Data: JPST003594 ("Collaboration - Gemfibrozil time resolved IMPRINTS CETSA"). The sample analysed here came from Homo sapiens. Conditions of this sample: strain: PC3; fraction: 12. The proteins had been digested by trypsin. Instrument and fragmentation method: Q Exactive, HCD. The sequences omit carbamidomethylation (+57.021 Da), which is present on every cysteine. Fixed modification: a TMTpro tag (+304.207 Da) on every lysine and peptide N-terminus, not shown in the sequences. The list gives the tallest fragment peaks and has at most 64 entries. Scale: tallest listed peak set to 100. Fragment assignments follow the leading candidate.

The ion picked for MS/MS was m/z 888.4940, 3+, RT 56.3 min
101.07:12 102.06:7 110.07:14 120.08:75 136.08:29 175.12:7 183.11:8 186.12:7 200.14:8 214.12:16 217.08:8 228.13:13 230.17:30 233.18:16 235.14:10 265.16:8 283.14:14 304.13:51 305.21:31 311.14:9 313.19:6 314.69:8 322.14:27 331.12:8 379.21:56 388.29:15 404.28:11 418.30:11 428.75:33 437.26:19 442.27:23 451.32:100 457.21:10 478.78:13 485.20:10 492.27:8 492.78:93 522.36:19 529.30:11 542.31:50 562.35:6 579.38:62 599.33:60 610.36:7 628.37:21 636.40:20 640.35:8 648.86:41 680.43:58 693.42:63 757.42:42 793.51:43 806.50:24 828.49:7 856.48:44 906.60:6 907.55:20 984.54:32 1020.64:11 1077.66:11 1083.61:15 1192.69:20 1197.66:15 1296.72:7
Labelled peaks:
451.32	y1
522.36	y2
579.38	y3
680.43	y4
793.51	y5
906.60	y6
1020.64	y7
442.27	b1
529.30	b2
265.16	b2^2
628.37	b3
314.69	b3^2
757.42	b4
379.21	b4^2
856.48	b5
428.75	b5^2
984.54	b6
492.78	b6^2
1083.61	b7
542.31	b7^2
1197.66	b8
599.33	b8^2
1296.72	b9
648.86	b9^2
562.35	y3-NH3
610.36	b3-H2O
640.35	b9-NH3^2
828.49	a5
186.12	internal-VN-CO
200.14	internal-VQ-CO
214.12	internal-VN
217.08	internal-SE
228.13	internal-VQ
313.19	internal-VNV
331.12	internal-SEN
101.07	Imm-Q
102.06	Imm-E
110.07	Imm-H
305.21	tag ion
Call: HSVEVQVNVMSENILTGAK (0.99)
Calculated monoisotopic mass: 2662.4609 Da | Precursor mass error: -0.3 ppm | Backbone bonds with an ion: 16 of 18 | From protein: Cytosolic acyl coenzyme A thioester hydrolase (ACOT7, O00154) | Protein's organism: Homo sapiens | Order not fixed by the main ion series: M10-E12